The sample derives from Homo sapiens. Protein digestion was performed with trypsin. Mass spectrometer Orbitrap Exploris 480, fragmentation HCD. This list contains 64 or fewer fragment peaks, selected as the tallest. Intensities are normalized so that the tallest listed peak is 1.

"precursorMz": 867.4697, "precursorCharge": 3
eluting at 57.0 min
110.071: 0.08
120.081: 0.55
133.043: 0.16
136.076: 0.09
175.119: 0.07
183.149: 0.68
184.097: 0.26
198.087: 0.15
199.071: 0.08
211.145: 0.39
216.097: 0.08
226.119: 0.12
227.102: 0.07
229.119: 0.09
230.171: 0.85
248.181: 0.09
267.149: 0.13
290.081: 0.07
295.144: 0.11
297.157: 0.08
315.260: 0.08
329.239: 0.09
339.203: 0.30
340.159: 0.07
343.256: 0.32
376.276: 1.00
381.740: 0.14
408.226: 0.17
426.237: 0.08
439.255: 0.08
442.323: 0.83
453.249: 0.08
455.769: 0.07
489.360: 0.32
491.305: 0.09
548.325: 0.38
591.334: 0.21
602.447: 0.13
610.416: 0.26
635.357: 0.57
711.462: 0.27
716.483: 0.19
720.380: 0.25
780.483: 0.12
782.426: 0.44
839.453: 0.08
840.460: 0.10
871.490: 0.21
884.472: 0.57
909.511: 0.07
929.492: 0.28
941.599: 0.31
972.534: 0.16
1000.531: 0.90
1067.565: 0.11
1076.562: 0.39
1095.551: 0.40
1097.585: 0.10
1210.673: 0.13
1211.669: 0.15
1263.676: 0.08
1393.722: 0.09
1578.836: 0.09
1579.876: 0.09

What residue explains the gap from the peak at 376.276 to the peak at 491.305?
They sit 115.029 apart, and that matches aspartate (D) (residue mass 115.027).

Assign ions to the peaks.
m/z 376.28: y1
m/z 491.31: y2
m/z 548.33: y3
m/z 635.36: y4
m/z 782.43: y5
m/z 929.49: y6
m/z 1076.56: y7
m/z 343.26: b1
m/z 442.32: b2
m/z 610.42: b4
m/z 711.46: b5
m/z 871.49: b6
m/z 1000.53: b7
m/z 1097.59: b8
m/z 1210.67: b9
m/z 315.26: a1
m/z 972.53: a7
m/z 183.15: internal-PI-CO
m/z 198.09: internal-QS-H2O
m/z 211.15: internal-PI
m/z 216.10: internal-QS
m/z 227.10: internal-EP
m/z 267.15: internal-FF-CO
m/z 290.08: internal-C[+57.0215]E
m/z 295.14: internal-FF
m/z 339.20: internal-PIQ
m/z 426.24: internal-PIQS
m/z 120.08: imm F
m/z 133.04: imm C(cam)
m/z 230.17: tag ion
m/z 1211.67: b9 M+1

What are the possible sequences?
[+229.1629]-LVPATC[+57.0215]EPIQSVFFFSGDK[+229.1629]
Estimated probability: 0.99